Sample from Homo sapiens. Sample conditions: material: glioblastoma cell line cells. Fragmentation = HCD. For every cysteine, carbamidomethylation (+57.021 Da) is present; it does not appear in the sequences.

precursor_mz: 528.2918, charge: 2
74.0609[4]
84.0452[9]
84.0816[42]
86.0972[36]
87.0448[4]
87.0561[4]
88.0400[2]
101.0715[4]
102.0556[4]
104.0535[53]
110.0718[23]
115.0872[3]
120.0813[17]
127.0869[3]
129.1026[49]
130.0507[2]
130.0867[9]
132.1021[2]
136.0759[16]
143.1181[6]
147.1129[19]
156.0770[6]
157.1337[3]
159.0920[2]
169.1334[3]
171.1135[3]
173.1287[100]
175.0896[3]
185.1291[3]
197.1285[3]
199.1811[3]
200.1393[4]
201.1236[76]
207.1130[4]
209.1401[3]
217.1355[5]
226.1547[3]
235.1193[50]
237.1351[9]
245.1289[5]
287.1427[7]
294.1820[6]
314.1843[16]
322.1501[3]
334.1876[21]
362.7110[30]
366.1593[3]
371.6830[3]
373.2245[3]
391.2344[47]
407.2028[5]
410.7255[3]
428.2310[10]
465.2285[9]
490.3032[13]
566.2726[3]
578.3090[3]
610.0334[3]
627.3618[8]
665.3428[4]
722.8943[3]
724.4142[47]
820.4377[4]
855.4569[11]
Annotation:
a(2)	173.13
b(2)	201.12
imm M	104.05
int PH	235.12
y(1)-H2O	129.10
y(3)	391.23
y(6)	724.41
imm K-NH3	84.08
imm L/I	86.10
y(6)^2	362.71
imm H	110.07
int PHV	334.19
y(1)	147.11
imm F	120.08
y(5)^2	314.18
y(4)	490.30
y(7)	855.46
y(7)^2	428.23
int MPHV	465.23
int HV	237.14
y(1)-NH3	130.09
y(5)	627.36
y(2)	294.18
int PF	245.13
int PF-CO	217.14
b(6)	665.34
b(5)	566.27
int VP-CO	169.13
y(3)-H2O	373.22
int MPH	366.16
int PHVPF	578.31
int VP	197.13
int HV-CO	209.14
Candidate: SLMPHVPFK
Estimated probability: 0.99
Modifications: none; Chemical formula: C50H78N12O11S; Monoisotopic mass: 1054.5634 Da; Intensity explained: 85%; Bond coverage: 7 of 8; Measured neutral mass: 1054.569 Da; Order not fixed by the main ion series: S1-L2